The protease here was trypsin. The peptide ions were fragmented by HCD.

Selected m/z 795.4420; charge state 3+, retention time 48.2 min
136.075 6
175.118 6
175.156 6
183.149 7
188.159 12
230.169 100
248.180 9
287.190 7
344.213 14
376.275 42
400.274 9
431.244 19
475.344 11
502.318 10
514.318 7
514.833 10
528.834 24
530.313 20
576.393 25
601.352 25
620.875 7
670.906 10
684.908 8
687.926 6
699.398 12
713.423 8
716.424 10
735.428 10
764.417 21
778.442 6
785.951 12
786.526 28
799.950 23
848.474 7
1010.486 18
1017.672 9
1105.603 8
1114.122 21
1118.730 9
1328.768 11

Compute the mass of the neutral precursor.
2383.304 Da; that is (m/z − 1.00728) times 3.

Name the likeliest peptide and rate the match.
[TMT6plex]-NSVAYMDQQTGNLK[TMT6plex]K[TMT6plex]
Probability: 99%

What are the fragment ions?
376.275: y1
1017.672: y5
1118.730: y6
687.926: y8^2
344.213: b1
431.244: b2
530.313: b3
601.352: b4
764.417: b5
1010.486: b7
502.318: a3
136.075: Y immonium
230.169: tag ion
Probably mixed in: [TMT6plex]-GLNGQK[TMT6plex]PSGATEPITVK[TMT6plex]/3 at m/z 795.48, with b2 400.274, y2 475.344, b3 514.318, y3 576.393, b5 699.398, y5 786.526, y11 1328.768